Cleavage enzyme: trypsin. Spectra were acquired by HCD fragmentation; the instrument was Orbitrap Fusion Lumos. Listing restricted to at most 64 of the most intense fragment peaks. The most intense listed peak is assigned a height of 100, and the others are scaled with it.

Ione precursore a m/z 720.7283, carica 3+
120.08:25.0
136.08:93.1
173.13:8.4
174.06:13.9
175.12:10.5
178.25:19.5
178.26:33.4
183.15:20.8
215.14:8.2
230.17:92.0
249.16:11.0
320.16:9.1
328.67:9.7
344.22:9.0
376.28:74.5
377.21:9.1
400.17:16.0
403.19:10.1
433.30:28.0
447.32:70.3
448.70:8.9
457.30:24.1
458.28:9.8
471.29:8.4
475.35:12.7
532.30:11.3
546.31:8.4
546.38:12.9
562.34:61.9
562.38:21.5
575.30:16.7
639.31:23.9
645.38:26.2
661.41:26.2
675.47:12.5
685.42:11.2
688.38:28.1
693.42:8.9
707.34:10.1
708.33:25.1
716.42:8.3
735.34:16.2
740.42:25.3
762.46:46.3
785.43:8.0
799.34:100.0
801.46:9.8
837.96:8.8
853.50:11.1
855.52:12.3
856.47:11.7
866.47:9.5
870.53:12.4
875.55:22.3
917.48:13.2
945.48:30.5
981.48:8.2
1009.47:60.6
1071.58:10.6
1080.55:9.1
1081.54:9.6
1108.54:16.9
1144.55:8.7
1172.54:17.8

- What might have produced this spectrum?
  1. (+229.16)-M(+15.99)FDC(+57.02)PLYILTVDAK(+229.16)	firm, 99%

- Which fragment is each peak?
  376.28 = y1; 447.32 = y2; 562.34 = y3; 661.41 = y4; 762.46 = y5; 875.55 = y6; 377.21 = b1; 639.31 = b3; 799.34 = b4; 1009.47 = b6; 1172.54 = b7; 575.30 = b3-CH4SO; 735.34 = b4-CH4SO; 945.48 = b6-CH4SO; 1108.54 = b7-CH4SO; 981.48 = a6; 1144.55 = a7; 215.14 = int. LT; 120.08 = imm F; 136.08 = imm Y; 230.17 = cleaved tag